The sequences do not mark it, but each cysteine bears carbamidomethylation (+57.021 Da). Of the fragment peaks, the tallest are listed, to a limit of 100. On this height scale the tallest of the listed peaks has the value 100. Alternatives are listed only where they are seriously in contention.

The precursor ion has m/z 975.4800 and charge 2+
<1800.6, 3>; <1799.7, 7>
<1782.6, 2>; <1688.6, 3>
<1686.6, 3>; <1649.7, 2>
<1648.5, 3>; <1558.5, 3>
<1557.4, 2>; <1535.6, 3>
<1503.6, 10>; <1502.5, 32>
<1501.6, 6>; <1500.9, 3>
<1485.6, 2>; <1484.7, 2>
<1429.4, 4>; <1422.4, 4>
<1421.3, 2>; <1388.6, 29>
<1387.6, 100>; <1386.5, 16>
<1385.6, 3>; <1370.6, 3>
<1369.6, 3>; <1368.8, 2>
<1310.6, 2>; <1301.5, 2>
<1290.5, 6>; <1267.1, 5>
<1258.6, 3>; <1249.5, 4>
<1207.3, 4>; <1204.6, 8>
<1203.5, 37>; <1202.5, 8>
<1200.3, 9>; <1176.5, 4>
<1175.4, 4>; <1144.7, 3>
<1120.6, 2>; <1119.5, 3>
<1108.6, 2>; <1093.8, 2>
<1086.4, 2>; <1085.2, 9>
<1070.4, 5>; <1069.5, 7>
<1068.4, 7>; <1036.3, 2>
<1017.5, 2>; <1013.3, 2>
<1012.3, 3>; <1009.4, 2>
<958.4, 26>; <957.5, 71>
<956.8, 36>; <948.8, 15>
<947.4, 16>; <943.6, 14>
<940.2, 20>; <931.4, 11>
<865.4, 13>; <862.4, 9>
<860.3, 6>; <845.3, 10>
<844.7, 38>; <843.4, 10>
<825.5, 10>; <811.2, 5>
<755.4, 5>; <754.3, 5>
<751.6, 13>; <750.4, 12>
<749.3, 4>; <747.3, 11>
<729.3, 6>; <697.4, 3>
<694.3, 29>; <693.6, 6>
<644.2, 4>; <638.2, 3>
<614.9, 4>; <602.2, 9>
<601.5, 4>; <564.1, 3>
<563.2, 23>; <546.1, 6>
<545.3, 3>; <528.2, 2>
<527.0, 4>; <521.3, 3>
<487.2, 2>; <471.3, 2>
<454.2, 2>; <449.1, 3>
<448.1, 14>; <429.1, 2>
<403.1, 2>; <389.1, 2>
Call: NFWDPSPQLDTQQEIK(+4)
Estimated probability: 99%
Other candidates: none close
Modifications: a SILAC label on K16; Molecular formula: C87H124[2H]4N22O29; Protein: WD repeat-containing protein 41 (WDR41, Q9HAD4); Location: 261-276; Taxon: Homo sapiens; Order not shown by the fragments: N1-F2, P7-L9, Q13-E14
Peak annotations: 448.1 is b3, 449.1 is b3 isotope, 521.3 is y4, 546.1 is b4-NH3, 563.2 is b4, 564.1 is b4 isotope, 602.2 is y10++, 694.3 is y12++, 729.3 is b6-H2O, 747.3 is b6, 750.4 is y6, 751.6 is y13++, 845.3 is y14++, 865.4 is y7, 1068.4 is b9-NH3, 1085.2 is b9, 1086.4 is b9 isotope, 1200.3 is b10, 1203.5 is y10, 1204.6 is y10 isotope, 1290.5 is y11, 1301.5 is b11, 1369.6 is y12-H2O, 1370.6 is y12-NH3, 1387.6 is y12, 1388.6 is y12 isotope, 1429.4 is b12, 1484.7 is y13-H2O, 1502.5 is y13, 1503.6 is y13 isotope, 1686.6 is b14, 1688.6 is y14, 1782.6 is b15-NH3, 1799.7 is b15, 1800.6 is b15 isotope

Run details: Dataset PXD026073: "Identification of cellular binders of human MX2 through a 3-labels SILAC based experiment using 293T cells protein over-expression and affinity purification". Sample source (organism): Homo sapiens. Conditions of this sample: strain: 293T; material: cell lysate; extract: streptavidin affinity purification. Digestion of the proteins employed trypsin. Acquired on LTQ Orbitrap Velos. The fragment scans are low resolution (about ±0.5 m/z).